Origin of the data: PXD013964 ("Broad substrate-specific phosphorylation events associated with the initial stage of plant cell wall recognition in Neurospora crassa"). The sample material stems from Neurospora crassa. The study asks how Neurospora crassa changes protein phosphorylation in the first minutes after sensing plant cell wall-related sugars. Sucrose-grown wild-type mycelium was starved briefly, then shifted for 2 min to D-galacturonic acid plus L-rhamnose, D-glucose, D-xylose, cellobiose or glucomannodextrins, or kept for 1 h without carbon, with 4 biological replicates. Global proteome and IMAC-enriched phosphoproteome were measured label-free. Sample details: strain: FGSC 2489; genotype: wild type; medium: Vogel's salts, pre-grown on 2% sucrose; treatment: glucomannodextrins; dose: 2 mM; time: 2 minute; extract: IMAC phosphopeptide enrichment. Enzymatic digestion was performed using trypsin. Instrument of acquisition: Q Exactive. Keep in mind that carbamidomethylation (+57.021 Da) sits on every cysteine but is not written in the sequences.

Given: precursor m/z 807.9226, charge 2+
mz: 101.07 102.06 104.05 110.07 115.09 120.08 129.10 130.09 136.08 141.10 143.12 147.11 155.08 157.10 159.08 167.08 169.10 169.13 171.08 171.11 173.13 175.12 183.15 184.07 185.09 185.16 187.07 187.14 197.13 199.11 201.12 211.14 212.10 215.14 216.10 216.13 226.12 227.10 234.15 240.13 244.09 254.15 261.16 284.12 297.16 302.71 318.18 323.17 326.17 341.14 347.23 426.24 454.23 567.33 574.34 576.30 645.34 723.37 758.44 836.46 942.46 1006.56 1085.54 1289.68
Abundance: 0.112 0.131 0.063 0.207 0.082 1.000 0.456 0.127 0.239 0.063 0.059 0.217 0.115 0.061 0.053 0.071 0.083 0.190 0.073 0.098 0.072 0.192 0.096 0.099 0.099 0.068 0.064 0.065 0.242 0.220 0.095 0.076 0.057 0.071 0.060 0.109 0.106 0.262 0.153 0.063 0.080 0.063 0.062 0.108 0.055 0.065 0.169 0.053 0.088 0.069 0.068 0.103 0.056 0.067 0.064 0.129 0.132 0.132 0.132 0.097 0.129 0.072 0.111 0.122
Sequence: VPEPGEGLLFGGDLSK (very strong, 99%)
Modified residues: none
Formula: C73H115N17O24
Error: +0.3 ppm
Source protein: Carbamoyl phosphate synthase arginine-specific large chain, mitochondrial (arg-3, Q7SH52)
Position in protein: 1021-1036
Species: Neurospora crassa
Residues whose order the peaks leave open: V1-P2, P4-E6, G7-L8, G11-D13
Fragment ions:
* 147.11 = y1
* 234.15 = y2
* 347.23 = y3
* 576.30 = y6
* 723.37 = y7
* 836.46 = y8
* 1006.56 = y10
* 1289.68 = y13
* 645.34 = y13^2+
* 197.13 = b2
* 326.17 = b3
* 129.10 = y1-H2O
* 130.09 = y1-NH3
* 216.13 = y2-H2O
* 169.13 = a2
* 244.09 = internal GEG
* 284.12 = internal EPG
* 318.18 = internal LFG
* 341.14 = internal PGEG
* 454.23 = internal PGEGL
* 102.06 = Imm-E
* 120.08 = Imm-F